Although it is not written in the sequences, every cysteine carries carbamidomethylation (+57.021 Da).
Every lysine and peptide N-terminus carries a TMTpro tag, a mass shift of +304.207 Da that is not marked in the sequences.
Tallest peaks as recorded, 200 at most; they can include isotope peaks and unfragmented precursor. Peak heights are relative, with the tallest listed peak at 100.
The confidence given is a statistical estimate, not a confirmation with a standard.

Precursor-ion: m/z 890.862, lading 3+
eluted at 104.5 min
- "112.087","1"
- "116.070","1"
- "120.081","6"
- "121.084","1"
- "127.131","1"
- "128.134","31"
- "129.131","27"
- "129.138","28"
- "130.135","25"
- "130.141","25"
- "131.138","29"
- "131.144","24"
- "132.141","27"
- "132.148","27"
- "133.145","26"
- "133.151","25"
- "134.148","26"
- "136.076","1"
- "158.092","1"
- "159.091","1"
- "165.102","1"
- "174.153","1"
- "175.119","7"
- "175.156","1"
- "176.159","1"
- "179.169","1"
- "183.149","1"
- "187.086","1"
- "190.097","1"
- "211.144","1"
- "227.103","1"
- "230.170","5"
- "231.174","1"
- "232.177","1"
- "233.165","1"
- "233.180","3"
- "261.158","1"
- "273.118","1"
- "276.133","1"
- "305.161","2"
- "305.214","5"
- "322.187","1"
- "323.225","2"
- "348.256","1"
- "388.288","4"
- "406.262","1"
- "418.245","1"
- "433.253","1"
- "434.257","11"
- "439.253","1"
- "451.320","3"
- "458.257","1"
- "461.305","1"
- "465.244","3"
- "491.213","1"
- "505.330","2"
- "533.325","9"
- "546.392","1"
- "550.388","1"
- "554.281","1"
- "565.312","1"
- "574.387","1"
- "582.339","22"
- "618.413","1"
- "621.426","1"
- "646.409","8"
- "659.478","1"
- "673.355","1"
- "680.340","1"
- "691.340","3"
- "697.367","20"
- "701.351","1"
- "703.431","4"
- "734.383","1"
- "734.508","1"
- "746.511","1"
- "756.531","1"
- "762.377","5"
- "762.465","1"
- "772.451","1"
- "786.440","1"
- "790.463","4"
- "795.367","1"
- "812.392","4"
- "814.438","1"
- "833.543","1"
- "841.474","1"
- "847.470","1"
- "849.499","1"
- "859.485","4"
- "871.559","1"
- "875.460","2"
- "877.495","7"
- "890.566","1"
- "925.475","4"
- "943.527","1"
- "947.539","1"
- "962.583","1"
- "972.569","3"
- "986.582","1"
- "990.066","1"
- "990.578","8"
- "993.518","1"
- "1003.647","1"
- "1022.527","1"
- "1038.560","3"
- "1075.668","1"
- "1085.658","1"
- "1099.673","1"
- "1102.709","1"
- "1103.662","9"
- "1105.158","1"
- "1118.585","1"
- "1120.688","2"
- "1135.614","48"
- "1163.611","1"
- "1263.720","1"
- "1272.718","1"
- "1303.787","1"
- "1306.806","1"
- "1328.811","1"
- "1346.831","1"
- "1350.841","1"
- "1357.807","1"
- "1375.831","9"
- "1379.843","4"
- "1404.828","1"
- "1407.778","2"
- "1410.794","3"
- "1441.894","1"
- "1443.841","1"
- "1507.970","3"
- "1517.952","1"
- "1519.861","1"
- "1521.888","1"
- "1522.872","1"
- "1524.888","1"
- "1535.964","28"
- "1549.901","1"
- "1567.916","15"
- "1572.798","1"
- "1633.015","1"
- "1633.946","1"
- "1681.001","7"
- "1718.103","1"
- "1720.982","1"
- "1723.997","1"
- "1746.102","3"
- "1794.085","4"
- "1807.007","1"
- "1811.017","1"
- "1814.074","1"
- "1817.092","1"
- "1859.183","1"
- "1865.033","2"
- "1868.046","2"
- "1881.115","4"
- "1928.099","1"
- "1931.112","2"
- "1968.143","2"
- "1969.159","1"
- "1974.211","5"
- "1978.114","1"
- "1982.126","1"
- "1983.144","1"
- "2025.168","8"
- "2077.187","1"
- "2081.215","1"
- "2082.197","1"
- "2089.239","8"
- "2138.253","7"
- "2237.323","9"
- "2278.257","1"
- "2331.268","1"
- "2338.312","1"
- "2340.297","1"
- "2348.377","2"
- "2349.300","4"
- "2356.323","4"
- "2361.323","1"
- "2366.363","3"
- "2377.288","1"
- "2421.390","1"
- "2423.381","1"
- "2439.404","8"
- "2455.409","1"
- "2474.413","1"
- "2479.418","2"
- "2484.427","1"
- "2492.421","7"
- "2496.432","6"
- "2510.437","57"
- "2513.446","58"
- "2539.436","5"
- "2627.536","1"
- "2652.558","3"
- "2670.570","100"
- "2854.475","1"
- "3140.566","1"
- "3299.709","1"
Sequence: EVLGSSLIKPLLDDFLFR
Reliability: confident, 99%
Formula: C113[13C]14H206N24[15N]4O33
Theoretical neutral mass: 2669.5653 Da
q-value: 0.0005
Peak labels:
175.119	y1
322.187	y2
582.339	y4
697.367	y5
812.392	y6
925.475	y7
1038.560	y8
1135.614	y9
1567.916	y10
1681.001	y11
1794.085	y12
1881.115	y13
1968.143	y14
2025.168	y15
2138.253	y16
2237.323	y17
434.257	b1
533.325	b2
646.409	b3
703.431	b4
790.463	b5
877.495	b6
990.578	b7
1103.662	b8
1535.964	b9
1633.015	b10
1746.102	b11
1859.183	b12
1974.211	b13
2089.239	b14
158.092	y1-17
305.161	y2-17
418.245	y3-17
565.312	y4-17
680.340	y5-17
795.367	y6-17
1118.585	y9-17
1549.901	y10-18
772.451	b5-18
859.485	b6-18
972.569	b7-18
1085.658	b8-18
1517.952	b9-18
2479.418	b17-17
406.262	a1
505.330	a2
618.413	a3
762.465	a5
849.499	a6
962.583	a7
1075.668	a8
1507.970	a9
1718.103	a11
2670.570	parent
183.149	internal PL-28
211.144	internal PL
233.165	internal FL-28
261.158	internal FL
439.253	internal PLLD
491.213	internal LDDF
546.392	internal IK
554.281	internal PLLDD
659.478	internal LIK
701.351	internal PLLDDF
746.511	internal SLIK
756.531	internal LIKP
112.087	imm R-17
120.081	imm F
305.214	tag ion
127.131	reporter ion
128.134	reporter ion
129.131	reporter ion
129.138	reporter ion
130.135	reporter ion
130.141	reporter ion
131.138	reporter ion
131.144	reporter ion
132.141	reporter ion
132.148	reporter ion
133.145	reporter ion
133.151	reporter ion
134.148	reporter ion
121.084	imm F isotope
1969.159	y14 isotope

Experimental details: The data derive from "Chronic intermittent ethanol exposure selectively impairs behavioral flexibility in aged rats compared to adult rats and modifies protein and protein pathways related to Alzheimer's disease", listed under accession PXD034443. The sample comes from Rattus norvegicus. The sample: material: hippocampus; time: aged (70 weeks old at start); tmt mix: ethanol gavage and water gavage rats; fraction: 19. The sample was digested using trypsin. For these measurements the instrument was Q Exactive HF.